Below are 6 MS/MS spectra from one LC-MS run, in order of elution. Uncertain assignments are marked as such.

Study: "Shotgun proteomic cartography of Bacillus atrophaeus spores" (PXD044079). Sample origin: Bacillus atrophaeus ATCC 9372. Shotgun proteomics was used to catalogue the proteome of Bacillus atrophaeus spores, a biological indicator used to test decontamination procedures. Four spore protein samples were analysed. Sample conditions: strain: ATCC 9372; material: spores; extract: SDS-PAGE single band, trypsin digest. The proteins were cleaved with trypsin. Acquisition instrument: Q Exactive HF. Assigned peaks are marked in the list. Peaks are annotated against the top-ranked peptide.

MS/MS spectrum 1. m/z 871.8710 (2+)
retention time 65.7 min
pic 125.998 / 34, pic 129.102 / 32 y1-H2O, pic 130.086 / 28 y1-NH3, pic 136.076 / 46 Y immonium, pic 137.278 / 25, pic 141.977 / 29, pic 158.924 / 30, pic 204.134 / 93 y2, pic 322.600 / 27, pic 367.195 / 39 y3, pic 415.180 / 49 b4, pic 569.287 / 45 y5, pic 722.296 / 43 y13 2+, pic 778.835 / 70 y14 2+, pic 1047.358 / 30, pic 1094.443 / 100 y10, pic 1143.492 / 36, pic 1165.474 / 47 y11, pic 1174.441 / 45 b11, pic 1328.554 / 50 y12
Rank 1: ADIDYATSEADTTYGK with a sodium ion in place of a proton (+21.982 Da); the site is not settled
Reliability: possible, 40%

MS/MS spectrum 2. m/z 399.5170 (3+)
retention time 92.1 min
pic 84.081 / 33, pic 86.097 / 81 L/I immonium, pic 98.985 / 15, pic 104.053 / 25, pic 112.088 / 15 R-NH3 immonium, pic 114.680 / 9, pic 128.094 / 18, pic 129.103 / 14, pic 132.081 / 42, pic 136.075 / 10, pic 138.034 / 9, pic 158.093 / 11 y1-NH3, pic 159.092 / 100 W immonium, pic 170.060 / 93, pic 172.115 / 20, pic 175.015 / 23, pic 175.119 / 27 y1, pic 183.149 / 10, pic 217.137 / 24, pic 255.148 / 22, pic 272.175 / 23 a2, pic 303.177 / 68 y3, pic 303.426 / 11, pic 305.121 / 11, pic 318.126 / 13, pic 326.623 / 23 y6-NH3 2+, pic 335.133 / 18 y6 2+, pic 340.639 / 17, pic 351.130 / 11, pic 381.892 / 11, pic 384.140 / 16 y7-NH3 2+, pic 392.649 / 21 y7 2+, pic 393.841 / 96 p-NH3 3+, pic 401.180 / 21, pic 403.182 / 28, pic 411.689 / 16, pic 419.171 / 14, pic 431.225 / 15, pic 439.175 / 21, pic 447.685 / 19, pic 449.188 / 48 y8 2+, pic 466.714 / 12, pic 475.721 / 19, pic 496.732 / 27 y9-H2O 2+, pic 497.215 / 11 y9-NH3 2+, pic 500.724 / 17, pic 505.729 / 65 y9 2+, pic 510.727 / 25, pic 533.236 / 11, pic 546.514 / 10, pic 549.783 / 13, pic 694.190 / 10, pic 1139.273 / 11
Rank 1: WILDNVDGAR, carrying a calcium ion in place of two protons (+37.947 Da) at an undetermined site
Reliability: probable, 90%

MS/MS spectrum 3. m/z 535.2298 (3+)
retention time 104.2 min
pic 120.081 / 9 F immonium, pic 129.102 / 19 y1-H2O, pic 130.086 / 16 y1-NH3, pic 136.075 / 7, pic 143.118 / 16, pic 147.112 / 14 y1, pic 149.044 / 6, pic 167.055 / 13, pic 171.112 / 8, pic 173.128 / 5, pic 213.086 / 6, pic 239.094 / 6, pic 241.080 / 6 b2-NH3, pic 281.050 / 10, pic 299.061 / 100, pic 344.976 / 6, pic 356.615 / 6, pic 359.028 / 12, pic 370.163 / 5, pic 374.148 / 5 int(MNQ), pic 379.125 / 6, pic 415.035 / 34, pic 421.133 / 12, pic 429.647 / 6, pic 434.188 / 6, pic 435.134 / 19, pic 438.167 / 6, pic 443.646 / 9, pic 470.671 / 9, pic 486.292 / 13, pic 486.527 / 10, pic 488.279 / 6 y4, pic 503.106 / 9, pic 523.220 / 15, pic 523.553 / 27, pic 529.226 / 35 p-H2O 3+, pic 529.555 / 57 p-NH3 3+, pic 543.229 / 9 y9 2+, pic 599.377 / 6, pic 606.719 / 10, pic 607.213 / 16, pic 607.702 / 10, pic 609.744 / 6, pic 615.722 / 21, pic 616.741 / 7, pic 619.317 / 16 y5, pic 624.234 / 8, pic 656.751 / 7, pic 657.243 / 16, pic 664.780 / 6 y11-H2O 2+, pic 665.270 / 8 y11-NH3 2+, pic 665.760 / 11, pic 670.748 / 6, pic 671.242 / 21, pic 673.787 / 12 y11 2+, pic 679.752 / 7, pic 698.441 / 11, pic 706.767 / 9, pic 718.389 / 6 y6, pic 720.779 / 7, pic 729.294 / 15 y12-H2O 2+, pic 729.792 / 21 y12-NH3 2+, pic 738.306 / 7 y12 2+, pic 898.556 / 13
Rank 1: QENFAEEVMNQVK plus a calcium ion in place of two protons (+37.947 Da), site not determined
Reliability: probable, 90%

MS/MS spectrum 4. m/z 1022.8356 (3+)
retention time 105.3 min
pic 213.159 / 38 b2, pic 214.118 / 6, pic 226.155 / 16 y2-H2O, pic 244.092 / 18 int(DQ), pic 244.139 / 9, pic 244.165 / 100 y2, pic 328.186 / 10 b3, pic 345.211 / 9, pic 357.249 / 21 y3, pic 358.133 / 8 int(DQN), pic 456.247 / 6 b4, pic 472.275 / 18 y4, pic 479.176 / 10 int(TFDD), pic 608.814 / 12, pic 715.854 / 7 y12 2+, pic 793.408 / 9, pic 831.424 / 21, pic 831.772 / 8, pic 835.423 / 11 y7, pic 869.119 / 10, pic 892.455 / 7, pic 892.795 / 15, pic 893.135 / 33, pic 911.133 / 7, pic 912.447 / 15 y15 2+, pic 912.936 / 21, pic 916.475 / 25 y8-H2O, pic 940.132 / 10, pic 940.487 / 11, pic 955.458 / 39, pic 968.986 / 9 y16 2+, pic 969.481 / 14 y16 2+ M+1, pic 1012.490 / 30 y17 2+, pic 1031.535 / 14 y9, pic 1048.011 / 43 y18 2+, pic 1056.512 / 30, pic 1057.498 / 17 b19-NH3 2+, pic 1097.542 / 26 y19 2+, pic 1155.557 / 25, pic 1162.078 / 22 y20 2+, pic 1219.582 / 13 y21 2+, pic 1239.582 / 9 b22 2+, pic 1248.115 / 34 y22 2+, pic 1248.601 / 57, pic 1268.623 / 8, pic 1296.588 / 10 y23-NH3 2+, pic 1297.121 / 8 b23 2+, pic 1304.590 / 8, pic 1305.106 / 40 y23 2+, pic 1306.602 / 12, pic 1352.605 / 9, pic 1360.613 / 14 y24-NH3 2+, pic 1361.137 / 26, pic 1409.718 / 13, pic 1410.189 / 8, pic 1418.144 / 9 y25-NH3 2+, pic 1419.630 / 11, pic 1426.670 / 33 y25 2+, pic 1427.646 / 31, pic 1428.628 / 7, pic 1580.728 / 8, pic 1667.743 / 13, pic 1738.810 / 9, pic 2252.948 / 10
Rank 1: IVDQNGDEVASLYTENREPVTFDDIPK via the M+2 peak
Reliability: confident, 99%

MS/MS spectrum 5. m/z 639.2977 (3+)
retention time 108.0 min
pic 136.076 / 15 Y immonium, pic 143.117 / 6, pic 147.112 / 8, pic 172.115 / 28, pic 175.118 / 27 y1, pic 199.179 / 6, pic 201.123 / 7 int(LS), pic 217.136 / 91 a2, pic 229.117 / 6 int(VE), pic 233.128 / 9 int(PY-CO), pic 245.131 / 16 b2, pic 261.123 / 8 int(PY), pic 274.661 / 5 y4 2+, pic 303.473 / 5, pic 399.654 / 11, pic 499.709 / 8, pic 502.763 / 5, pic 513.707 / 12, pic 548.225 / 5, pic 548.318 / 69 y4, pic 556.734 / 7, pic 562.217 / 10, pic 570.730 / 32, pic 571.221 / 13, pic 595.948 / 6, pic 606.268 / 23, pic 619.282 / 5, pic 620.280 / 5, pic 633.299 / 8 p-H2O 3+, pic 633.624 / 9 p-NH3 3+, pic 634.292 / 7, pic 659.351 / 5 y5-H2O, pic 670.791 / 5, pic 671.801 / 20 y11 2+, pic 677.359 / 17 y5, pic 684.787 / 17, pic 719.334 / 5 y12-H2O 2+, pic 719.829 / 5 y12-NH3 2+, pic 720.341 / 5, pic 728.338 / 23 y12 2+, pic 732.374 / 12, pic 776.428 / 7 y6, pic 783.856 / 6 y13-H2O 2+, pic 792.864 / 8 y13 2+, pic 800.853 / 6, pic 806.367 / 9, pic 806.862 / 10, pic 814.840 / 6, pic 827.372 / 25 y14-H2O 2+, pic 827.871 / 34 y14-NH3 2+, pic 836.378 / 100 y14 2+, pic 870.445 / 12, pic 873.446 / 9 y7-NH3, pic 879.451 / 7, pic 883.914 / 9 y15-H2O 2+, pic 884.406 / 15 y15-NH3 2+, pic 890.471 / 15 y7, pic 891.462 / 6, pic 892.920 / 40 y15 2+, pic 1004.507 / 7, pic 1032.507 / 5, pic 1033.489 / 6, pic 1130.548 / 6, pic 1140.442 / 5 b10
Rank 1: MLSEIGEVENVEPYIR plus a calcium ion in place of two protons (+37.947 Da), site not determined
Reliability: probable, 90%

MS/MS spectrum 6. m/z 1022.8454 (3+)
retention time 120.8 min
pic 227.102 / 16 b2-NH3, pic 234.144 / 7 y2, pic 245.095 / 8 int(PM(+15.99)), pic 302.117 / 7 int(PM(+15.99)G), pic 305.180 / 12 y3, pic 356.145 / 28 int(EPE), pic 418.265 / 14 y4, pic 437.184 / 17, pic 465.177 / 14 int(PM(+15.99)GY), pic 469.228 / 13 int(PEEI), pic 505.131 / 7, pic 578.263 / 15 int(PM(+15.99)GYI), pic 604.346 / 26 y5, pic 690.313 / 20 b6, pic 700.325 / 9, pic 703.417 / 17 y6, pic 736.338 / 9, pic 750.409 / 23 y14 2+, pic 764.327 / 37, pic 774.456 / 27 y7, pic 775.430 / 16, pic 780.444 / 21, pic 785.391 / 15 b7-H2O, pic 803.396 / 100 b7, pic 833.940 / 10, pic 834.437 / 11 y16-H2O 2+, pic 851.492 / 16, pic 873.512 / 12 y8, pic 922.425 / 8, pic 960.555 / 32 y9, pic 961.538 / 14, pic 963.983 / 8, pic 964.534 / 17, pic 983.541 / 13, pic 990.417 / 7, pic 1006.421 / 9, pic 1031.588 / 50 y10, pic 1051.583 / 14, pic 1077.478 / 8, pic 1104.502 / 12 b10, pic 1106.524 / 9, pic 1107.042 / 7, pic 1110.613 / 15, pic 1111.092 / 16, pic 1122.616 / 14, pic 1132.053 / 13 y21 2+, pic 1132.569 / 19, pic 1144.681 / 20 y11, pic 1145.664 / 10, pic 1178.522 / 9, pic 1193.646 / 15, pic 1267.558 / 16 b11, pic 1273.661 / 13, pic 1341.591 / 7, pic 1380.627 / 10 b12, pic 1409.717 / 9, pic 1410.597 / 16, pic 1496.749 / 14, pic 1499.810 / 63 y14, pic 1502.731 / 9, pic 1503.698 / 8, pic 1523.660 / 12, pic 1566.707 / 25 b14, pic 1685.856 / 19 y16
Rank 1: KDVESMIPM(+15.99)GYIGEPEEIASVAVWLASK via the M+1 peak
Reliability: confident, 98%